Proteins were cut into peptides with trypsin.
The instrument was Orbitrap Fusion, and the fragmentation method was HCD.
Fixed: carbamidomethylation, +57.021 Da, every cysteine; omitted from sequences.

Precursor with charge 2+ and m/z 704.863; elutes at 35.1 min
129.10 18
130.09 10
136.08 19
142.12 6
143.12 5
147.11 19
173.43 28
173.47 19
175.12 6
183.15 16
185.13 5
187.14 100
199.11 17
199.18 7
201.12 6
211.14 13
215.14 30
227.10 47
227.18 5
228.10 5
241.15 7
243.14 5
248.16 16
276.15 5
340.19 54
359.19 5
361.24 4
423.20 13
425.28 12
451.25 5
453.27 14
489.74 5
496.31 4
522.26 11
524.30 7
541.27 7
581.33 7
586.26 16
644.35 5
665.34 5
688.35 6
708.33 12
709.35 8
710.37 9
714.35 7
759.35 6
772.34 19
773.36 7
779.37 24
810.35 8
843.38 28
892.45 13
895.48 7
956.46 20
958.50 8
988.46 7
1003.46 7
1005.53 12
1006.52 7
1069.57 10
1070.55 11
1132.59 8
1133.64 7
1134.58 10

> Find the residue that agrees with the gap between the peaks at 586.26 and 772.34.
Subtraction gives 186.08, which matches the residue mass of tryptophan (W) (186.08).

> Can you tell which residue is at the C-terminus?
The residue is lysine (K).

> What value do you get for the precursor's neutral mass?
1407.711 Da, from (m/z − 1.00728) × 2.

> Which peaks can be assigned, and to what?
147.11  y(1) +K
276.15  y(2) +E
423.20  y(3) +M[Oxidation]
586.26  y(4) +Y
772.34  y(5) +W
843.38  y(6) +A
956.46  y(7) +L
211.14  b(2) +LP
340.19  b(3) +E
453.27  b(4) +L
129.10  y(1)-H2O
130.09  y(1)-NH3
522.26  y(4)-CH4SO
708.33  y(5)-CH4SO
779.37  y(6)-CH4SO
183.15  a(2)
425.28  a(4)
136.08  Imm-Y

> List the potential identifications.
LPELLAWYM[Oxidation]EK
How sure: 0.99

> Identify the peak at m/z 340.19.
mz=340.19; ion=b(3); description=the first 3 residues (LPE), charge 1+

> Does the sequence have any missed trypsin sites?
No missed sites.

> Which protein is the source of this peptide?
arsenite-transporting ATPase (HMPREF0397_1651, D5REL6), residues 145 to 155.